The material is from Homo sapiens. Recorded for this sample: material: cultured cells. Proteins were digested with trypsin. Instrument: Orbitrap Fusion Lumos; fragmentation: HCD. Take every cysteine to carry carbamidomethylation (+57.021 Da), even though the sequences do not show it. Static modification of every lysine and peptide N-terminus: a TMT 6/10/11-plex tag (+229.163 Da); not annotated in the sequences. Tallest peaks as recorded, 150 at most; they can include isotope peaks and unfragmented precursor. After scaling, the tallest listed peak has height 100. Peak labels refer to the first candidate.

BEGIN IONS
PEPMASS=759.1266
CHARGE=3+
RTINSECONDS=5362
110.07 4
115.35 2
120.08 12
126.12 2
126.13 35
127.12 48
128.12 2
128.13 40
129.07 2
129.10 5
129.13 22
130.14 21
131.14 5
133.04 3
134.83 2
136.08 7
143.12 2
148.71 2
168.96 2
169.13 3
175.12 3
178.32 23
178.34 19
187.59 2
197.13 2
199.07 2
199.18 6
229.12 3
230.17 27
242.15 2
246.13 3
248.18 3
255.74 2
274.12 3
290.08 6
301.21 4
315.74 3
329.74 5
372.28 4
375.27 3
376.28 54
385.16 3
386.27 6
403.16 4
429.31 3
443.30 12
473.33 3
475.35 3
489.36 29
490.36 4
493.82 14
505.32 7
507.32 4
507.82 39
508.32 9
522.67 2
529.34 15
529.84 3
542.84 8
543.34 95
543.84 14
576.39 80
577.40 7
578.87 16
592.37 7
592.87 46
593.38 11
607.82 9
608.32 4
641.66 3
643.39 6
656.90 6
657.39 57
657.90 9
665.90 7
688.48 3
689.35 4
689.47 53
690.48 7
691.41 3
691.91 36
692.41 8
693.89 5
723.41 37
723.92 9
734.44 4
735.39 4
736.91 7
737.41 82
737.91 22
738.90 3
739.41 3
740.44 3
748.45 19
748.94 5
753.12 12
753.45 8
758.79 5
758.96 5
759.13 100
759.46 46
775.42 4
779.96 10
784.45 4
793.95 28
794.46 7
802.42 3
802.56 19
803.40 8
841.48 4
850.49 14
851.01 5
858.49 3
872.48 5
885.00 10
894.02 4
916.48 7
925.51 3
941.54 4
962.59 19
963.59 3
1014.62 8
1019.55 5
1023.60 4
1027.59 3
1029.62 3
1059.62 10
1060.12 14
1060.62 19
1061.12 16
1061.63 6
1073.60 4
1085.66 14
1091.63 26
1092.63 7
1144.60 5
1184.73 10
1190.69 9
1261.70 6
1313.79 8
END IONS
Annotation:
126.12 reporter
126.13 reporter
127.12 reporter
128.12 reporter
128.13 reporter
129.13 reporter
130.14 reporter
131.14 reporter
133.04 imm(C(cam))
229.12 internal-VE
230.17 intact tag
246.13 internal-CL-CO
274.12 internal-CL
290.08 internal-EC
301.21 b1
329.74 b2(2+)
376.28 y1
386.27 b3(2+)
403.16 internal-ECL
443.30 b4(2+)
489.36 y2
490.36 y2 M+1
507.82 b5(2+)
508.32 b5(2+) M+1
543.34 b6(2+)
543.84 b6(2+) M+1
576.39 y3
577.40 y3 M+1
592.87 b7(2+)
593.38 b7(2+) M+1
657.39 b8(2+)
657.90 b8(2+) M+1
689.47 y4
690.48 y4 M+1
737.41 b9(2+)
737.91 b9(2+) M+1
753.12 p-H2O(3+)
753.45 p-H2O(3+) M+1
759.13 p(3+)
759.46 p(3+) M+1
793.95 b10(2+)
794.46 b10(2+) M+1
802.56 y5
841.48 b11-H2O(2+)
850.49 b11(2+)
885.00 b12-H2O(2+)
941.54 b13-H2O(2+)
962.59 y6
963.59 y6 M+1
1085.66 b6
1091.63 y7
1092.63 y7 M+1
1184.73 b7
1190.69 y8
1313.79 b8
Putative peptide: AKINEAVECLLSLK [0.99]
Modified residues: only the fixed ones; Chemical formula: C93[13C]12H182N21[15N]3O28S; Monoisotopic mass: 2274.3590 Da; Error: -0.4 ppm; Intensity explained: 68%; Backbone bonds with an ion: 13 of 13; Protein match: Bifunctional glutamate/proline--tRNA ligase (EPRS1, P07814); Organism: Homo sapiens; Precursor neutral mass: 2274.358 Da; Order not shown by the fragments: none